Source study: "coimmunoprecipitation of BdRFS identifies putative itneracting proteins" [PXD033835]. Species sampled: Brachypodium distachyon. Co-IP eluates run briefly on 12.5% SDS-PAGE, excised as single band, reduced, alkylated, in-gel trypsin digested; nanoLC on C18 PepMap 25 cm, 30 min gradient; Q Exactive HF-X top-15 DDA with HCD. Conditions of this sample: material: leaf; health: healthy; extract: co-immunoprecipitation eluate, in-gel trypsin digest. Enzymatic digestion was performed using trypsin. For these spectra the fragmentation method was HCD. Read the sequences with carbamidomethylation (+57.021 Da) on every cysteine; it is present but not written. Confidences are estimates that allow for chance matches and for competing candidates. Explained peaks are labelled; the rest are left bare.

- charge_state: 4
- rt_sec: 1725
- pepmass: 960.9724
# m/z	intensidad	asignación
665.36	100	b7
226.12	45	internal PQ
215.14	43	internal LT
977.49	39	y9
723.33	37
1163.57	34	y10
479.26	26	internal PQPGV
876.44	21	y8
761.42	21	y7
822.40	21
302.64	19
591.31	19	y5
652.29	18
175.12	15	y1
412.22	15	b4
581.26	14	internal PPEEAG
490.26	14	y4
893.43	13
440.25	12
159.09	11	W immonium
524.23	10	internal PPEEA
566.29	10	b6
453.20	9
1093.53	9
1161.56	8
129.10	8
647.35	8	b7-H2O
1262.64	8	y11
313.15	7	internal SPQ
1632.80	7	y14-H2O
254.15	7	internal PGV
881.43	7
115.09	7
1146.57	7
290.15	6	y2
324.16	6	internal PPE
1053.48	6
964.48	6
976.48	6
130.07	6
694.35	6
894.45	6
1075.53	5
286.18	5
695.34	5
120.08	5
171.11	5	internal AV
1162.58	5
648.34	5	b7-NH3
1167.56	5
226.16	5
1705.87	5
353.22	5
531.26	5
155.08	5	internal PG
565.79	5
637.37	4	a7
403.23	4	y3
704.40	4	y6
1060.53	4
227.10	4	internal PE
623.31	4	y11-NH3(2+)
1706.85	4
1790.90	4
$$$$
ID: VSPQPGVPPEEAGAAVAAESSTGTWTTVWTDGLTSLDR - good, 90%
Share of listed intensity explained: 65%
Bonds covered: 14 of 37
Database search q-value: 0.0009
Neutral mass: 3839.860 Da